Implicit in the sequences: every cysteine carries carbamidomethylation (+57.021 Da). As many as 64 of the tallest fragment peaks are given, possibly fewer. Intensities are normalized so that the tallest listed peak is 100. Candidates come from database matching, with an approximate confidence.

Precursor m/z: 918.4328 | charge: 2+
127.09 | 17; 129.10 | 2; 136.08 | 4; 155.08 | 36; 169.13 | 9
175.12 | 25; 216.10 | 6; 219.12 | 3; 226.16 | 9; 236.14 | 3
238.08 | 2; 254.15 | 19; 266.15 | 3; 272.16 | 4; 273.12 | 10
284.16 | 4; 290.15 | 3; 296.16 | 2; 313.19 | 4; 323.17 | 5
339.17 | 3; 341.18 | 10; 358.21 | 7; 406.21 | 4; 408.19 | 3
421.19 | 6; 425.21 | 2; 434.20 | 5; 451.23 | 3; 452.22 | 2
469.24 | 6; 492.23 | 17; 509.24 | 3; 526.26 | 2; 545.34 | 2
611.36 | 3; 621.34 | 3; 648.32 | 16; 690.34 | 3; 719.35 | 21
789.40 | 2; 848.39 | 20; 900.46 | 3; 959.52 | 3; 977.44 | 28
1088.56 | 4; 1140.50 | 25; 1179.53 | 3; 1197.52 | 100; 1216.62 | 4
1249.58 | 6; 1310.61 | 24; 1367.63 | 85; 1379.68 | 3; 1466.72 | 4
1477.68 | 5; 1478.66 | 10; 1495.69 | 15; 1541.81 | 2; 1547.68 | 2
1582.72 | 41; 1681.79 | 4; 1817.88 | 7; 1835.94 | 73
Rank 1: GPVSQGLGYEEAGVAMDR, probability 99%
Formula: C77H122N22O28S
Theoretical neutral mass: 1834.8520 Da
Share of listed intensity explained: 78%
Bonds covered: 15 of 17
Species: Streptomyces rimosus
Ions assigned:
ion	m/z
y1	175.12
y2	290.15
y3	421.19
y4	492.23
y6	648.32
y7	719.35
y8	848.39
y9	977.44
y10	1140.50
y11	1197.52
y12	1310.61
y13	1367.63
y14	1495.69
y15	1582.72
y16	1681.79
b2	155.08
b3	254.15
b4	341.18
b5	469.24
b6	526.26
y2-NH3	273.12
y14-H2O	1477.68
y14-NH3	1478.66
b3-H2O	236.14
b4-H2O	323.17
b5-H2O	451.23
b5-NH3	452.22
b6-NH3	509.24
b7-H2O	621.34
a2	127.09
a3	226.16
a4	313.19
int SQ	216.10
int PVS-H2O	266.15
int PVS	284.16
Imm-Y	136.08

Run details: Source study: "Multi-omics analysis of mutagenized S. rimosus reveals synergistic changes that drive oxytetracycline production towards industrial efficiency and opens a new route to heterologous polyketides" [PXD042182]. The analysed material came from Streptomyces rimosus subsp. rimosus. Experimental condition: material: cells. Proteins were digested with trypsin. The peptides were measured on Q Exactive HF. Multiply charged fragments may be listed at their singly charged m/z, since the data were charge-deconvoluted.